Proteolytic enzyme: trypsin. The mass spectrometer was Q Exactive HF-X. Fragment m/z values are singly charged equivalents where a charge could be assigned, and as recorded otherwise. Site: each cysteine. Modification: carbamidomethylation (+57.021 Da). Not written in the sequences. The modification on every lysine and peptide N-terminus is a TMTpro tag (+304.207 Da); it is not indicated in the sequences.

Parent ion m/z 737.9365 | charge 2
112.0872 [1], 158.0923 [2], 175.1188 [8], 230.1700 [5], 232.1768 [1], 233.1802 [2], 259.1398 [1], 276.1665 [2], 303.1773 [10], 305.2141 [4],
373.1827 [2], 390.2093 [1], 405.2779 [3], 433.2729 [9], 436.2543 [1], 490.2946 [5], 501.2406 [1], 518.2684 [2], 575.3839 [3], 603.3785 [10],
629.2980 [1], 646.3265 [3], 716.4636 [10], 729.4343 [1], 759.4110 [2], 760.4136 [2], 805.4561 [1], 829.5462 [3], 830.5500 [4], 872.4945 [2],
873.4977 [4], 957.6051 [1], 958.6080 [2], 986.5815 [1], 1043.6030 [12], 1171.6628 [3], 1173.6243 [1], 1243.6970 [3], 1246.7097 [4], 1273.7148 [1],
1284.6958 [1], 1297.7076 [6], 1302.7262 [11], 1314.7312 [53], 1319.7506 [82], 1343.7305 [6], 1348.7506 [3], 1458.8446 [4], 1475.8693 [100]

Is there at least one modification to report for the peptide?
Modifications to report: none.

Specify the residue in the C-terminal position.
The residue is arginine (R).

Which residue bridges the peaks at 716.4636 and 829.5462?
The residue matching the gap of 113.0826 is leucine or isoleucine (L/I), residue mass 113.0841.

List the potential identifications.
QGILLQQNTR (99%)

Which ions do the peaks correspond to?
imm R-NH3 (112.0872) | y1-NH3 (158.0923) | y1 (175.1188) | y2-NH3 (259.1398) | y2 (276.1665) | tag ion (305.2141) | y3-NH3 (373.1827) | y3 (390.2093) | a1 (405.2779) | b1 (433.2729) | b2 (490.2946) | y4-NH3 (501.2406) | y4 (518.2684) | a3 (575.3839) | b3 (603.3785) | y5-NH3 (629.2980) | y5 (646.3265) | b4 (716.4636) | y6 (759.4110) | b5 (829.5462) | y7 (872.4945) | b6 (957.6051)

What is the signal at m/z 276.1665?
m/z 276.1665: y2, the last 2 residues (TR), charge 1+.

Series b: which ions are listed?
b1, b2, b3, b4, b5 and b6.

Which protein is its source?
Obscurin-like protein 1 (OBSL1, A0A9F2R4A6), residues 2219 to 2228.